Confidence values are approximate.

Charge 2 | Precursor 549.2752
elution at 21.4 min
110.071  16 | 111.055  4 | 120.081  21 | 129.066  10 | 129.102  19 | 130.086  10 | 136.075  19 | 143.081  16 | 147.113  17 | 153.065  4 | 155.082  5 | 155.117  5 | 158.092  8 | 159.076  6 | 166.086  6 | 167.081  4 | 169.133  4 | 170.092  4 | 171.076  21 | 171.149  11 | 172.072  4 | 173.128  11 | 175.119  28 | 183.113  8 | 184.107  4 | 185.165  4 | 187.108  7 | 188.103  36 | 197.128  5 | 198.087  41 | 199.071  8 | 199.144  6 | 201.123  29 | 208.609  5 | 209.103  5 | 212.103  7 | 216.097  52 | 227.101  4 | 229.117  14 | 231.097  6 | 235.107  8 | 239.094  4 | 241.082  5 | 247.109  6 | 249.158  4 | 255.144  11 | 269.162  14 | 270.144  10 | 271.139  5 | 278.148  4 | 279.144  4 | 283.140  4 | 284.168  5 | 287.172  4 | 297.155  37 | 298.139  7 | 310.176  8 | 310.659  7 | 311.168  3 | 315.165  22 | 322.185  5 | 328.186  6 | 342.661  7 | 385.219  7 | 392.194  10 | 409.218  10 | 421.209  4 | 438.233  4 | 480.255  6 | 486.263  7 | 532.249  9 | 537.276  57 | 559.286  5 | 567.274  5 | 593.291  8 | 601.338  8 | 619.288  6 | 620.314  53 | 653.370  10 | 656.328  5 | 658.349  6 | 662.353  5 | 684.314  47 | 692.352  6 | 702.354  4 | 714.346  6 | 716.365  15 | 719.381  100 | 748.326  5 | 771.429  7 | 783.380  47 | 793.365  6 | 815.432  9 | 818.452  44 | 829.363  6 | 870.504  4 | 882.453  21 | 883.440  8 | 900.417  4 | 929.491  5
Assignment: NTVVM[+15.9949]GASFR
Confidence in the match: secure
Mods: oxidation on M5
Molecular formula: C46H76N14O15S
Monoisotopic mass: 1096.5335 Da
Matched intensity: 54%
Bond coverage: 8 of 9
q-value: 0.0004
Fragment assignments:
- 719.38: y7-CH4SO
- 537.28: y5
- 620.31: y6-CH4SO
- 216.10: b2
- 783.38: y7
- 684.31: y6
- 818.45: y8-CH4SO
- 198.09: b2-H2O
- 297.16: b3-H2O
- 188.10: a2
- 175.12: y1
- 315.17: b3
- 120.08: Imm-F
- 882.45: y8
- 392.19: y7++
- 409.22: y3
- 158.09: y1-NH3
- 199.07: b2-NH3
- 298.14: b3-NH3
- 342.66: y6++
- 310.66: y6-CH4SO++
- 480.26: y4
- 322.19: y2
- 287.17: a3

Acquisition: The proteins underwent trypsin digestion. Fragment spectra were generated by HCD and measured on Q Exactive.